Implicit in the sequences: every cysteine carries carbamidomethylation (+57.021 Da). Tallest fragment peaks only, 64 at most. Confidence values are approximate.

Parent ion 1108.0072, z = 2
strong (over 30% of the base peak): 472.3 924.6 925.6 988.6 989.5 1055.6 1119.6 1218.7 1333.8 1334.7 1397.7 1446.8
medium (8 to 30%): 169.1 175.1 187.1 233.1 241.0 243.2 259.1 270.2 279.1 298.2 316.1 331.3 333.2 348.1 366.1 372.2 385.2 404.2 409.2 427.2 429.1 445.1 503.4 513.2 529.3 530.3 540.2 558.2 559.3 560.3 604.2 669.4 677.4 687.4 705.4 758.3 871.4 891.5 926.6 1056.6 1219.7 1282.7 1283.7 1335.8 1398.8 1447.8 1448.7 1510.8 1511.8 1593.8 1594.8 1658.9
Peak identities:
175.1  y1
472.3  y4
891.5  y8
988.6  y9
1119.6  y10
1282.7  y11
1397.7  y12
1510.8  y13
187.1  b2
316.1  b3
445.1  b4
558.2  b5
705.4  b6
169.1  b2-18
298.2  b3-18
427.2  b4-18
540.2  b5-18
687.4  b6-18
530.3  a5
677.4  a6
989.5  y9+i
1283.7  y11+i
1398.8  y12+i
1511.8  y13+i
Rank 1: EGEELFIDYMPGNTM[Oxidation]PLSR
Reliability: 99%
PTMs: oxidation on M15; Formula: C96H147N23O33S2; Calculated mass: 2213.9973 Da; Matched intensity: 42%; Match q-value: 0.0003; Protein: SET domain-containing protein (Tb03.27F10.740, Q57WV8); Species: Trypanosoma brucei; Observed mass: 2214.000 Da

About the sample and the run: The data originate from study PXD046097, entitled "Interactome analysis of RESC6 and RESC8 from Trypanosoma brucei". organism=Trypanosoma brucei. Biotin labelling (100 µM, 20 min), mitochondrial isolation, streptavidin bead pulldown, SDS-aided on-bead precipitation and trypsin digestion; nano-LC on a 65 cm CSH C18 column, Orbitrap Fusion Lumos, DDA with HCD and ion trap MS2. Experimental condition: strain: procyclic form 29-13; material: mitochondrial extract; extract: streptavidin pulldown of biotinylated proteins; genotype: RESC8-TurboID, RESC14 RNAi. Peptides were produced with trypsin as the protease. The peptide ions were fragmented by HCD; the mass spectrometer was Orbitrap Fusion Lumos. The fragment scans are low resolution (about ±0.5 m/z).